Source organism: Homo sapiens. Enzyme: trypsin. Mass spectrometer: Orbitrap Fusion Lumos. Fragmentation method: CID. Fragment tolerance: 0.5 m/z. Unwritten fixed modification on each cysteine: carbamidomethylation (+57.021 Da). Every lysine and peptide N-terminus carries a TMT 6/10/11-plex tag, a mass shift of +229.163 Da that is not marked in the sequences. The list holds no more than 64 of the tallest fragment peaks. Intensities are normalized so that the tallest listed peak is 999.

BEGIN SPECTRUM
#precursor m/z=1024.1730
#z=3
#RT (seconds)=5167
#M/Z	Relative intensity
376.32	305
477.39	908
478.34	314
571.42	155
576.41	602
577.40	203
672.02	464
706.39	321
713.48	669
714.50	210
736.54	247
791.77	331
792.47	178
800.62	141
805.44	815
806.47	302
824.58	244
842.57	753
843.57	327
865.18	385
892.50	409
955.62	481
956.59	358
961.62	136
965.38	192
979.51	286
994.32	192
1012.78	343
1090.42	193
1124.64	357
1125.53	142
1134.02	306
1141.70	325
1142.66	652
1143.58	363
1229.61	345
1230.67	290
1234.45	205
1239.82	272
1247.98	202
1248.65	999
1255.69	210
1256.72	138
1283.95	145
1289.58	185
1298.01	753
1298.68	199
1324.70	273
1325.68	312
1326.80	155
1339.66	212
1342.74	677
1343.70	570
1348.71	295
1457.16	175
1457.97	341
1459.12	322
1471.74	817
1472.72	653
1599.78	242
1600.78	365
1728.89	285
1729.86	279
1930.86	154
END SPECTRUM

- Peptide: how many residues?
  23 residues in total.

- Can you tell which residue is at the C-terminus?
  K, that is, lysine.

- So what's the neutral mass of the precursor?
  3069.497 Da, the result of (m/z minus 1.00728) times 3.

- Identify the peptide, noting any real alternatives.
  TCSQVSSYSLEQESNGEIEHVTK (99%)

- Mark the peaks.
  376.32 y1, 477.39 y2, 576.41 y3, 713.48 y4, 842.57 y5, 955.62 y6, 1141.70 y8, 1255.69 y9, 1090.42 y17++, 1134.02 y18++, 706.39 b4, 805.44 b5, 892.50 b6, 979.51 b7, 1142.66 b8, 1229.61 b9, 994.32 b16++, 1247.98 b20++, 1298.01 b21++, 824.58 y5-H2O, 1324.70 b10-H2O, 672.02 y10++ or b10++, 736.54 y11++ or b11++, 800.62 y12++ or b12++, 865.18 y13++ or b13++, 965.38 y15++ or b15++, 1342.74 y10 or b10, 1471.74 b11 or y11, 1599.78 b12 or y12, 1728.89 y13 or b13, 478.34 y2 iso1, 577.40 y3 iso1, 714.50 y4 iso1, 806.47 b5 iso1, 843.57 y5 iso1, 956.59 y6 iso1, 1143.58 b8 iso1, 1230.67 b9 iso1, 1256.72 y9 iso1